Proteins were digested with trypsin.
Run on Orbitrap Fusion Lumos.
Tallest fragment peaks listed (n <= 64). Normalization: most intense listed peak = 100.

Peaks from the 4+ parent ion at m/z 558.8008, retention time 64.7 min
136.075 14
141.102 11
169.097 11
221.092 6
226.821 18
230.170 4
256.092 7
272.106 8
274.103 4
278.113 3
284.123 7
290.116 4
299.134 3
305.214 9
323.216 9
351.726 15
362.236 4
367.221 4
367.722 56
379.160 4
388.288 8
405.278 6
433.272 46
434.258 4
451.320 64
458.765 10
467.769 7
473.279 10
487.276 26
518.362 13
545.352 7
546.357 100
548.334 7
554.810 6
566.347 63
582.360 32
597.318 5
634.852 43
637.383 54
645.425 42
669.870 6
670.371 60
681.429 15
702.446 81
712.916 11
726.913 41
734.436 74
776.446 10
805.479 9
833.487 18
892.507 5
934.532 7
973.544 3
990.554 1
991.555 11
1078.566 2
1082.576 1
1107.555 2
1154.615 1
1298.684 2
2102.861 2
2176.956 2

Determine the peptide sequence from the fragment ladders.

The precursor at m/z 558.8008 with charge 4+ has a neutral mass of 2231.174 Da.

Take water plus a proton (19.018) as the start and read the y series from the C-terminus:
y1 451.320: +432.302 = K(+304.21)
y2 566.347: +115.027 = D
y3 637.383: +71.036 = A
y4 734.436: +97.053 = P
y5 805.479: +71.043 = A
y6 892.507: +87.028 = S
y8 1078.566: +186.059 = possibly A + D, or E + G
What is left from the last y ion to MH+: 1153.62 = a gap (residues unknown)

b series, reading in from the N-terminus, initial value a proton (1.007):
b1 362.236: +361.229 = G with the terminal +304.21
b2 433.272: +71.036 = A
b3 546.357: +113.085 = L/I
b4 645.425: +99.068 = V
b5 702.446: +57.021 = G
b6 833.487: +131.041 = M
b7 934.532: +101.045 = T
b8 991.555: +57.023 = G
b9 1154.615: +163.060 = Y

Result: [TMTpro]-GALVGMTGY{186.059}SAPADK[TMTpro], incomplete where a mass is shown. Read L as L or I.

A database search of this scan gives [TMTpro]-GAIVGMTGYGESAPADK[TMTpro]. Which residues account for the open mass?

Gap 186.059 -> GE (186.064)
The peptide's calculated mass is 2231.175 Da.

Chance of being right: 99%
Fragment annotation: 451.320 (y1); 566.347 (y2); 637.383 (y3); 734.436 (y4); 367.722 (y4(2+)); 805.479 (y5); 892.507 (y6); 1078.566 (y8); 362.236 (b1); 433.272 (b2); 546.357 (b3); 645.425 (b4); 702.446 (b5); 833.487 (b6); 934.532 (b7); 991.555 (b8); 1154.615 (b9); 548.334 (y2-H2O); 973.544 (b8-H2O); 405.278 (a2); 518.362 (a3); 141.102 (internal-AP-CO); 169.097 (internal-AP); 221.092 (internal-GY); 256.092 (internal-GES-H2O); 272.106 (internal-GMT-H2O); 274.103 (internal-GES); 278.113 (internal-GYG); 284.123 (internal-PAD); 290.116 (internal-GMT); 379.160 (internal-TGYG); 136.075 (imm. Y); 305.214 (cleaved tag)